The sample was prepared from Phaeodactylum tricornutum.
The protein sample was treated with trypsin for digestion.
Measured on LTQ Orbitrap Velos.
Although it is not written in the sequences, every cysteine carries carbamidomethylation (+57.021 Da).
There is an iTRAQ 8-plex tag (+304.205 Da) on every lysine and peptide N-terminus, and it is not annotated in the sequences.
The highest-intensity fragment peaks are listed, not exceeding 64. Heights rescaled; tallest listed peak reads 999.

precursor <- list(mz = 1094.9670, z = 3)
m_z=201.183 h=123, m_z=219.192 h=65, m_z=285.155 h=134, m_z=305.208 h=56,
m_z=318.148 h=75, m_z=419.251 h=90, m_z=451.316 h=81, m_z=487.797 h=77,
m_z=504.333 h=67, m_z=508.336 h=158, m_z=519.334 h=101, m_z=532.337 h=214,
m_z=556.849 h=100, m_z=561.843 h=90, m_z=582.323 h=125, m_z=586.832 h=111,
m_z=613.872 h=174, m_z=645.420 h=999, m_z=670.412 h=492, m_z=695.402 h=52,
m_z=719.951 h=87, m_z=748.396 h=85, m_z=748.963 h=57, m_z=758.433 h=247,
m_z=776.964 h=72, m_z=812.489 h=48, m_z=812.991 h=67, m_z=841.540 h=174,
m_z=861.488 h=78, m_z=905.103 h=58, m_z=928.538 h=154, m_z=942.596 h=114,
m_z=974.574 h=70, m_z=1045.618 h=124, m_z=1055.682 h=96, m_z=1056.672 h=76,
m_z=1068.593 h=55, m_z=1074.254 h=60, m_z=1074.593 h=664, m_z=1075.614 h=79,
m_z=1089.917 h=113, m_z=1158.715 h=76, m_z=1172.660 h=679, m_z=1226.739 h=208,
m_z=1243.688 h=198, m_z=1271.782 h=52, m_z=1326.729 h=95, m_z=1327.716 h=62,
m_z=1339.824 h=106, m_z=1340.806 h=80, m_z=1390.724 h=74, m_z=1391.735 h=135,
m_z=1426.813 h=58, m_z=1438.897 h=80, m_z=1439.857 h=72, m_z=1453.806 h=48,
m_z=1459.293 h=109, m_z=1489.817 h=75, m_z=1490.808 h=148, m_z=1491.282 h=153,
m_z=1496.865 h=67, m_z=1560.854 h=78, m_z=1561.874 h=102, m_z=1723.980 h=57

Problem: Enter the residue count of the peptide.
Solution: Number of residues: 27.

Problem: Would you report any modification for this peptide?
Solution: Yes, modified as follows: oxidation on M18.

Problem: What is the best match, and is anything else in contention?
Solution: NLIPVTLGNIVGGAVAVM[Oxidation]APFGLSYGK
Posterior probability: 0.99
Also possible: none close

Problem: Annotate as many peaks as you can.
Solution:
b3	645.420
y8	1172.660
y4	758.433
b2	532.337
b9	1226.739
y9	1243.688
b5	841.540
y2	508.336
y6	928.538
int LGN	285.155
int PVTLGN	582.323
b6	942.596
y8 2+	586.832
b10	1339.824
b7	1055.682
y10-CH4SO	1326.729
b1	419.251
y1	451.316
b11	1438.897
y7	1075.614
y12	1560.854
y11	1489.817
int AVM[Oxidation]	318.148
y10	1390.724

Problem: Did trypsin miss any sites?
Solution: The peptide contains none.

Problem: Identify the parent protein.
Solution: Uncharacterized protein (PTTT1_LOCUS9680, A0A8J9SXW6), residues 55 to 81.

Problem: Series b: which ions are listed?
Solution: b1, b2, b3, b5, b6, b7, b9, b10 and b11.

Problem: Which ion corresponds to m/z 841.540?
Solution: The peak at m/z 841.540 is b5: the first 5 residues (NLIPV), charge 1+.